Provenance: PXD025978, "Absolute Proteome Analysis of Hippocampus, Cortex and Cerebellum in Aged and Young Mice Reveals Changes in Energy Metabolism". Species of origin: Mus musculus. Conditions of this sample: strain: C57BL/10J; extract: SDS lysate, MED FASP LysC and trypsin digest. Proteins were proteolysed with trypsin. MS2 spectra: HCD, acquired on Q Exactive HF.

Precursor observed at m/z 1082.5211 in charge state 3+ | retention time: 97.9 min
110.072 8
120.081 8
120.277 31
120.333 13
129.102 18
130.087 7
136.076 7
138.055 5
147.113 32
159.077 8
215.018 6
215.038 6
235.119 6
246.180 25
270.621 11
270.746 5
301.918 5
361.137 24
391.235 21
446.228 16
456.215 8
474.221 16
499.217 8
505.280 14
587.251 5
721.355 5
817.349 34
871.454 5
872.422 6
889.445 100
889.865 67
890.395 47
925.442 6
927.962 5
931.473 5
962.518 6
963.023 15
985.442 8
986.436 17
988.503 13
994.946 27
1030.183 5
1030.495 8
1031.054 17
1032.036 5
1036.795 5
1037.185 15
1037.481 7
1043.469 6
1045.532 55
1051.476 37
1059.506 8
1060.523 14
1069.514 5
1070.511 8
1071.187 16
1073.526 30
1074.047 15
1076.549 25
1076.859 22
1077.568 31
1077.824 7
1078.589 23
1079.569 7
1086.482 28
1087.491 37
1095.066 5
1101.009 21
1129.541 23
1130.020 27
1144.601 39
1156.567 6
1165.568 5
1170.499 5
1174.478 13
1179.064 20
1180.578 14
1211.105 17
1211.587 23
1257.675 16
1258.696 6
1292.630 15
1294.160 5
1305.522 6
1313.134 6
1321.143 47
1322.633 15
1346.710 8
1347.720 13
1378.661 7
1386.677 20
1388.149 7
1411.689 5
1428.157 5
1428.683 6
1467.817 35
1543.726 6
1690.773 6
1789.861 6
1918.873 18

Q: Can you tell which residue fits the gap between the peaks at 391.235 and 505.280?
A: Subtraction gives 114.045, which matches the residue mass of asparagine (N) (114.043).

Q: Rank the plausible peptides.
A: ASSDLMGYCEQHARNDPLLVGVPASENPFK - secure, 99%

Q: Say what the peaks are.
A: 110.072 is immonium H | 120.081 is immonium F | 129.102 is y1-18 | 130.087 is y1-17 | 136.076 is immonium Y | 147.113 is y1 | 159.077 is b2 | 361.137 is b4 | 391.235 is y3 | 446.228 is a5 | 456.215 is b5-18 | 474.221 is b5 | 499.217 is int PASEN | 505.280 is y4 | 587.251 is b6-18 | 721.355 is y6 | 872.422 is y8-17 | 889.445 is y8 | 889.865 is b16(2+) | 962.518 is y18(2+) | 986.436 is b18-17(2+) | 988.503 is y9 | 994.946 is b18(2+) | 1031.054 is y19(2+) | 1045.532 is y10 | 1051.476 is b19(2+) | 1076.859 is precursor-17(3+) | 1095.066 is y20(2+) | 1101.009 is b20(2+) | 1129.541 is b21(2+) | 1144.601 is y11 | 1179.064 is b22(2+) | 1211.105 is y22(2+) | 1257.675 is y12 | 1292.630 is y23(2+) | 1321.143 is y24(2+) | 1386.677 is y25(2+) | 1428.157 is b27(2+) | 1467.817 is y14

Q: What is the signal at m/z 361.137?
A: m/z 361.137 = b4; the first 4 residues (ASSD), charge 1+.

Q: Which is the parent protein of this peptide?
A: Guanine nucleotide-binding protein G(I)/G(S)/G(O) subunit gamma-7 (Gng7, Q61016), residues 31 to 60.